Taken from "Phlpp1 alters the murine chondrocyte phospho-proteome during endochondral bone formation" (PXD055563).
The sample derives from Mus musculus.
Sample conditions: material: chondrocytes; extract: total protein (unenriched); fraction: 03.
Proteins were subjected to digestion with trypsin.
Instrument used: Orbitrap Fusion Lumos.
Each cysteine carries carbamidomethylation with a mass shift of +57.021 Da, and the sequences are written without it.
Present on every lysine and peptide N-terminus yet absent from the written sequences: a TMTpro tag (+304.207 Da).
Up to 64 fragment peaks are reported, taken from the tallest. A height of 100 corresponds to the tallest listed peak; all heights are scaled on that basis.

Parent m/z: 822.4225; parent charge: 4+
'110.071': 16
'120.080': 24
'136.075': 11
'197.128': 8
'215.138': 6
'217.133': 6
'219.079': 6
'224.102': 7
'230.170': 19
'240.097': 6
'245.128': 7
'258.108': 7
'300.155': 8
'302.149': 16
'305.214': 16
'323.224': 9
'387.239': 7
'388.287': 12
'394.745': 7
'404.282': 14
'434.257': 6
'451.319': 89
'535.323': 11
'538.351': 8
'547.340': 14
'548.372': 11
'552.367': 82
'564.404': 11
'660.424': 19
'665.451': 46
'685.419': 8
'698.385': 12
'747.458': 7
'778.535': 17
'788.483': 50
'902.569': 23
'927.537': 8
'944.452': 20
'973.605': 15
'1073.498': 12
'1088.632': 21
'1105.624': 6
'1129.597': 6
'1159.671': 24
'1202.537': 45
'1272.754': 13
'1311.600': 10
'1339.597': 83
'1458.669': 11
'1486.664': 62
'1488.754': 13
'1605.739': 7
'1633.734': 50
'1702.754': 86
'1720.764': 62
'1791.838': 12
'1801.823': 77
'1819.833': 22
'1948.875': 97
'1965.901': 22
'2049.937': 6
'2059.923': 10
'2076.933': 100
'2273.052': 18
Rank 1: VMYMDEEHFFSVEQITAM(+15.99)LLTK
Estimated confidence: 0.99
Chemical formula: C136[13C]14H234N28[15N]4O43S3; Monoisotopic mass: 3285.6621 Da; Explained intensity: 75%; Bonds covered: 17 of 21; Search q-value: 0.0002; From protein: Heat shock protein 105 kDa (Hsph1, Q61699); Stretches of unproven order: M4-D5, I15-M18
Fragment ions:
imm(H) 110.071
imm(F) 120.080
imm(Y) 136.075
internal IT-H2O 197.128
internal IT 215.138
internal AM(+15.99) 219.079
internal EQ-H2O 240.097
internal EQ 258.108
cleaved tag 305.214
b1 404.282
y1 451.319
b2 535.323
y2 552.367
y3 665.451
b3 698.385
y4 778.535
b5 944.452
b6 1073.498
b7 1202.537
a8 1311.600
b8 1339.597
a9 1458.669
b9 1486.664
a10 1605.739
b10 1633.734
b11-H2O 1702.754
b11 1720.764
a12 1791.838
b12-H2O 1801.823
b12 1819.833
b13 1948.875
b14-NH3 2059.923
b14 2076.933
b16-H2O 2273.052